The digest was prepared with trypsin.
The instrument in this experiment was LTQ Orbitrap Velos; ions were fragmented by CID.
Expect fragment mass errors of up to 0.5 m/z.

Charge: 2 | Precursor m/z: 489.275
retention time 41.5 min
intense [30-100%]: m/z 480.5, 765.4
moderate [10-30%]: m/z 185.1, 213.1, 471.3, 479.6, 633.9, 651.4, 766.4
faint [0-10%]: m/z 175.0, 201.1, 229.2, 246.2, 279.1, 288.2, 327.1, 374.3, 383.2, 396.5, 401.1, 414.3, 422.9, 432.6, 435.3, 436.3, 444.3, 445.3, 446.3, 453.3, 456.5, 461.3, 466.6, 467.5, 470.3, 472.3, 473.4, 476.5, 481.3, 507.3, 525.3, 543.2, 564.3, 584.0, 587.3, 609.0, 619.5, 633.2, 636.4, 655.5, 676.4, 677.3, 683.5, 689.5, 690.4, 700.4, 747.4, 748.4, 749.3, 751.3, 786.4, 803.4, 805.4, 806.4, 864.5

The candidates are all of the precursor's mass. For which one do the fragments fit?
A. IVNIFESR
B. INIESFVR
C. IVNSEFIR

C - IVNSEFIR. b and y ions matched to peaks: 10 for A, 5 for B and 15 for C.

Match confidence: 99%
Labelled peaks:
y1: 175.0
a2: 185.1
b2: 213.1
y2: 288.2
b3: 327.1
y6 2+: 383.2
b4: 414.3
y3: 435.3
y3 iso1: 436.3
precursor-H2O 2+: 480.5
b5: 543.2
y4: 564.3
y5: 651.4
y6-H2O: 747.4
y6: 765.4
y6 iso1: 766.4
b7: 803.4
y7: 864.5